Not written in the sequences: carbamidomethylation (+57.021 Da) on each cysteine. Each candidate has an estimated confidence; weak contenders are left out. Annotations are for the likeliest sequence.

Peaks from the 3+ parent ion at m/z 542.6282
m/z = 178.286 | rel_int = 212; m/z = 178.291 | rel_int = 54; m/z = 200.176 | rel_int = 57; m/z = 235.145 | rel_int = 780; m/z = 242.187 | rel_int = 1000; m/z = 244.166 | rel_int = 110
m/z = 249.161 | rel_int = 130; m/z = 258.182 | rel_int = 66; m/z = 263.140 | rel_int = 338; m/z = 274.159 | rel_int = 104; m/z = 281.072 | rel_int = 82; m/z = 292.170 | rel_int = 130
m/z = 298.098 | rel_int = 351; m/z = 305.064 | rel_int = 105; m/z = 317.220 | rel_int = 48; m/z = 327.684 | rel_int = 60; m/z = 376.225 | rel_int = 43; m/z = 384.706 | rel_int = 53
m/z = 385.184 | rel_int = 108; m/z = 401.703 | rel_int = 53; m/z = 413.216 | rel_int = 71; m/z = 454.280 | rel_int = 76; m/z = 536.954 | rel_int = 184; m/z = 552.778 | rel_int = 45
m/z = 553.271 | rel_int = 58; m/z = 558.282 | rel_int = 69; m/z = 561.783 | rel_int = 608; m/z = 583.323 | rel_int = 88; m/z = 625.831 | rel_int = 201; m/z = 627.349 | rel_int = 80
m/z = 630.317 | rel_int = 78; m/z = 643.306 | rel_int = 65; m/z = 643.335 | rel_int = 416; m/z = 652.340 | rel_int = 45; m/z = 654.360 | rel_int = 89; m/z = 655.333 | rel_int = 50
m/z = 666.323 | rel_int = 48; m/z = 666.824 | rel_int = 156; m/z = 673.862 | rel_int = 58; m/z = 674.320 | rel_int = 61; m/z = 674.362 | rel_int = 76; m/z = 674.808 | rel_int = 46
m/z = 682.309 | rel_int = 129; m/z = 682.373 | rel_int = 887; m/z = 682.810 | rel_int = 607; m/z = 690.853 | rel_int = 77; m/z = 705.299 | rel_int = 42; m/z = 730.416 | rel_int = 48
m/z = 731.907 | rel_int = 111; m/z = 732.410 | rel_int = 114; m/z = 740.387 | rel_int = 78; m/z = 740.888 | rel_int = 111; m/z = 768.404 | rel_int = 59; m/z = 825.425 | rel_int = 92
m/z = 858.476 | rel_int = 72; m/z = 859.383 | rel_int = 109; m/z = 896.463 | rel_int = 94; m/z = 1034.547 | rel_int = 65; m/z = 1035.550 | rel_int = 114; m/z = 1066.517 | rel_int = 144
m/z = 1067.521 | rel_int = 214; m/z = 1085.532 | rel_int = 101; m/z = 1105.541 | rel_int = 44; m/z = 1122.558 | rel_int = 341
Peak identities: y3 +AVK (317.220) | y4 +H (454.280) | y5 +E (583.323) | y6 +A (654.360) | y6++ (327.684) | y7 +N (768.404) | y7++ (384.706) | y8 +G (825.425) | y8++ (413.216) | y9 +A (896.463) | y11 +PE (1122.558) | y11++ (561.783) | y12++ +K (625.831) | y13++ +L (682.373) | y14++ +V (731.907) | b2 +YV (263.140) | b3 +L (376.225) | b6 +KPE (730.416) | b8 +AG (858.476) | b12++ (655.333) | b13++ +A (690.853) | b14++ +V (740.387) | y11-NH3 (1105.541) | y11-H2O++ (552.778) | y11-NH3++ (553.271) | y13-NH3++ (673.862) | a2 (235.145) | precursor-NH3+++ (536.954) | int(LK) (242.187) | y13-NH3++ M+1 (674.362) | y14++ M+1 (732.410) | b14++ M+1 (740.888)
Candidate peptides:
#1 YVLKPEAGNAEHAVK | very strong
Molecular formula: C73H116N20O22; Calculated mass: 1624.8573 Da; Mass error: +3.4 ppm; Share of listed intensity explained: 59%; Measured neutral mass: 1624.863 Da; Cleavage: one end was not made by the enzyme; Stretches of unproven order: P5-E6

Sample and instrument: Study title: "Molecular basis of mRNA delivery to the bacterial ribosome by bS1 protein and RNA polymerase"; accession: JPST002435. The sample was sourced from Escherichia coli. The sample: fraction: peptide SEC fraction 11. The digesting enzyme was trypsin. Which instrument and fragmentation? Orbitrap Fusion Lumos and HCD.